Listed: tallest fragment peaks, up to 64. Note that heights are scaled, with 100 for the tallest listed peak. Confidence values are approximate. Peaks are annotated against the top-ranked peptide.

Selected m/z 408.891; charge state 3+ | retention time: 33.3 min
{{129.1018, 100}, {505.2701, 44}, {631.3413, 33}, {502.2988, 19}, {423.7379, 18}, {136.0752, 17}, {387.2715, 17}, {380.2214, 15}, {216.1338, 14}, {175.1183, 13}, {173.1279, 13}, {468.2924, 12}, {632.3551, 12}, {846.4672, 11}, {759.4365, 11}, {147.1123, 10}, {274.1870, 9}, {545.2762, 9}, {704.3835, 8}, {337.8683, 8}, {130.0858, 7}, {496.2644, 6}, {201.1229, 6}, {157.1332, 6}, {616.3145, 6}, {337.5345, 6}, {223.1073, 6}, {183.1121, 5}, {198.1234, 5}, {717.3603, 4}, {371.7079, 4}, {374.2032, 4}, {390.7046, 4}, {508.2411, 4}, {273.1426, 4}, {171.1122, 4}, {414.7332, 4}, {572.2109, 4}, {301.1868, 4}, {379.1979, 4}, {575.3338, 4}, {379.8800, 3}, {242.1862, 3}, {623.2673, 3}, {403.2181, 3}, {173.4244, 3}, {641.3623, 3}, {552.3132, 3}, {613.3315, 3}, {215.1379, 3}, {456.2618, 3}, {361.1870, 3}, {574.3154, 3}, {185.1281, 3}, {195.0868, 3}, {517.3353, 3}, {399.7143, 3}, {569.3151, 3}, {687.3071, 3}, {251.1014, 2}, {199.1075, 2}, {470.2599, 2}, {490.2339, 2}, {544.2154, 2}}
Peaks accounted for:
175.1183  y1+
274.1870  y2+
387.2715  y3+
502.2988  y4+
631.3413  y5+
759.4365  y6+
380.2214  y6++
846.4672  y7+
423.7379  y7++
505.2701  y8++
569.3151  y9++
379.8800  y9+++
216.1338  b2+
379.1979  b3+
613.3315  y5-H2O+
371.7079  y6-NH3++
414.7332  y7-H2O++
496.2644  y8-H2O++
198.1234  b2-H2O+
199.1075  b2-NH3+
361.1870  b3-H2O+
403.2181  precursor-NH3+++
223.1073  internal YS-CO
251.1014  internal YS
508.2411  internal YSKE
136.0752  imm. Y
Rank 1: SKYSKEDIVR [high]
Chemical formula: C53H89N15O18; Bond coverage: 9 of 9; Taxon: Enterocloster citroniae; Measured neutral mass: 1223.651 Da

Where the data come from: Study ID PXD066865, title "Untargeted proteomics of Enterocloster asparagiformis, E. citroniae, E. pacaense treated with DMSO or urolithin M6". Sample conditions: material: cell lysate; treatment: vehicle (DMSO); time: 4 h. The protease used was trypsin. Source instrument: Orbitrap Fusion.